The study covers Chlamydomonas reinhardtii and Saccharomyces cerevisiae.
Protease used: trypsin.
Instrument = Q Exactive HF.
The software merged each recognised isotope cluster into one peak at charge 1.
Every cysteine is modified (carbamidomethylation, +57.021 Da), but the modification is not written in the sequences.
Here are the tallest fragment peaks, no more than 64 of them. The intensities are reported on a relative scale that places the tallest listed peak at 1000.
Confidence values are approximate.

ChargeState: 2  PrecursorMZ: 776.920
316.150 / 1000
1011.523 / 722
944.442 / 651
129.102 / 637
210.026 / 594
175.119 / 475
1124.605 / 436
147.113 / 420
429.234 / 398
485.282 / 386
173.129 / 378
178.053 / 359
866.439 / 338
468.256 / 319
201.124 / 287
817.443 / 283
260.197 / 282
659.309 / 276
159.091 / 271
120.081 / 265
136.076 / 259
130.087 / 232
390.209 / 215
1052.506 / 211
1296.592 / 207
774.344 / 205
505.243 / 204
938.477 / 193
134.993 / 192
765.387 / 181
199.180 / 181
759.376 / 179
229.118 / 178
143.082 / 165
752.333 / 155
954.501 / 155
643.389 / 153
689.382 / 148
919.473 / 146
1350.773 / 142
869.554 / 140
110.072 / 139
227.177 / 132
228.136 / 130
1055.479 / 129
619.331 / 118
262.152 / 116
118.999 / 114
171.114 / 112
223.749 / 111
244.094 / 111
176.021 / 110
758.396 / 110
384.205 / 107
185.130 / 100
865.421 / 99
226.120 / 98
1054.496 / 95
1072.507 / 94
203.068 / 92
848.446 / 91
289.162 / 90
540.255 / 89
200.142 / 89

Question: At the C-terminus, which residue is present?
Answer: Lysine (K).

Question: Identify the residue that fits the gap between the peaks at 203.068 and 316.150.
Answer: gap=113.082; residue=leucine or isoleucine (L/I); residue mass=113.084

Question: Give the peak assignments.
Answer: 110.072 -> imm(H), 129.102 -> y1-H2O, 130.087 -> y1-NH3, 147.113 -> y1, 203.068 -> b2, 260.197 -> y2, 316.150 -> b3, 429.234 -> b4, 817.443 -> y7, 954.501 -> y8, 1011.523 -> y9, 1124.605 -> y10, 1350.773 -> y12

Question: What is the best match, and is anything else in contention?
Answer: SDILIGHSLQNDLK
Certainty: very high, 99%